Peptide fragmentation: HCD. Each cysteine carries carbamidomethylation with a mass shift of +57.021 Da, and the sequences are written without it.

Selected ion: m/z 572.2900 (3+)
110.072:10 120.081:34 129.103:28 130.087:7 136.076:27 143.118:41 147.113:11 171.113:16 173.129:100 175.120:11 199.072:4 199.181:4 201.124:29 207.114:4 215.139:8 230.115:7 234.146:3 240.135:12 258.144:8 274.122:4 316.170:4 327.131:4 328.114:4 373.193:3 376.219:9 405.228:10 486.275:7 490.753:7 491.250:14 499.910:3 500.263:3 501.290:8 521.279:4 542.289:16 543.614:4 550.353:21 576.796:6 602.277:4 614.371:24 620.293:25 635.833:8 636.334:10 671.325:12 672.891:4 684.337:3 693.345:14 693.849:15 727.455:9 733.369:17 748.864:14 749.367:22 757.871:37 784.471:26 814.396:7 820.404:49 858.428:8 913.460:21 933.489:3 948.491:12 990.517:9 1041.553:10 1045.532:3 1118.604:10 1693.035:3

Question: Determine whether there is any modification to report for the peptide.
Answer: No reportable modification.

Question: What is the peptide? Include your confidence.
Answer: SLEDTQKELEHMVR
Estimated probability: 99%
Competing matches: nothing close

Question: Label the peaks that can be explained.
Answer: 173.129 a2 | 757.871 y12++ | 201.124 b2 | 749.367 y12-H2O++ M+1 | 913.460 y7 | 542.289 y4 | 693.849 y11++ M+1 | 693.345 y11++ | 748.864 y12-H2O++ | 671.325 y5 | 175.120 y1 | 110.072 Imm-H | 1041.553 y8 | 405.228 y3 | 636.334 y10++ M+1 | 635.833 y10++ | 576.796 y9-NH3++ | 521.279 y8++ | 684.337 y11-H2O++

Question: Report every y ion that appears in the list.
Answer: y1, y3, y4, y5, y7, y8, y10, y11 and y12.

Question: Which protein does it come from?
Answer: D-aminoacyl-tRNA deacylase 1 (DTD1, Q8TEA8), residues 34 to 47.

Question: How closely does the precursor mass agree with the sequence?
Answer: Theoretical m/z 572.2858; mass error +7.3 ppm.

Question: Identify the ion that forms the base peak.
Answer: m/z 173.129 is due to a2, that is, the first 2 residues (SL), charge 1+, minus CO.